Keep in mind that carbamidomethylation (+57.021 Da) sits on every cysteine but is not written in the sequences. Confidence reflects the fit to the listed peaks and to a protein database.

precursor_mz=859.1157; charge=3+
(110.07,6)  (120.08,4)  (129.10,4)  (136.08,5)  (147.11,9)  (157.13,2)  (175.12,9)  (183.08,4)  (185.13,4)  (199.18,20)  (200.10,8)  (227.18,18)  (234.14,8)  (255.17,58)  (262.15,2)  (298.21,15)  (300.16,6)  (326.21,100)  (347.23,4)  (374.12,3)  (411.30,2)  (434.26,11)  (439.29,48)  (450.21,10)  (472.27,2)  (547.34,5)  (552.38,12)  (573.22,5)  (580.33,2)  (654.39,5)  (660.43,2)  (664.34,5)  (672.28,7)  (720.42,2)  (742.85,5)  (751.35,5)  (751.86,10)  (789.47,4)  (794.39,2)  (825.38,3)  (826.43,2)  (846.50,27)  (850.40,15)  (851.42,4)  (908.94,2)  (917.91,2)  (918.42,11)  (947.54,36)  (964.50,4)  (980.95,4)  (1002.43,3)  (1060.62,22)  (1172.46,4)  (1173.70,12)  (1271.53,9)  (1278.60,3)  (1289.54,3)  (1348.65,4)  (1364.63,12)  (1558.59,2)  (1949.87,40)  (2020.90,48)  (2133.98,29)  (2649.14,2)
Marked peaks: 147.11 y1, 234.14 y2, 347.23 y3, 434.26 y4, 547.34 y5, 660.43 y6, 789.47 y7, 846.50 y8, 947.54 y9, 1060.62 y10, 1173.70 y11, 200.10 b2, 573.22 b5, 672.28 b6, 1289.54 b13, 129.10 y1-18, 183.08 b2-17, 1172.46 b12-18, 1271.53 b13-18, 300.16 int. GEI, 374.12 int. DEE
Possible peptides:
  AQDEEVGDGTTSVIILTGEILSLSK (99%)
Mods: none; Mass error: -0.9 ppm; Matched intensity: 26%; Cleavages seen: 15 of 24; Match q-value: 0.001; Protein: T-complex protein 1 subunit gamma (Tb08.28L1.90, Q57YZ8); Position in protein: 86-110; Organism: Trypanosoma brucei; Observed mass: 2574.325 Da

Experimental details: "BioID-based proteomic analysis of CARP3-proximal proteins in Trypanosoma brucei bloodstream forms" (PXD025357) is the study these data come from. Organism: Trypanosoma brucei. Sample details: material: cells; time: bloodstream form. Proteins were subjected to digestion with trypsin. MS used: Q Exactive. Peaks come from MaxQuant's processed lists, in which most multiply charged fragments are given as 1+.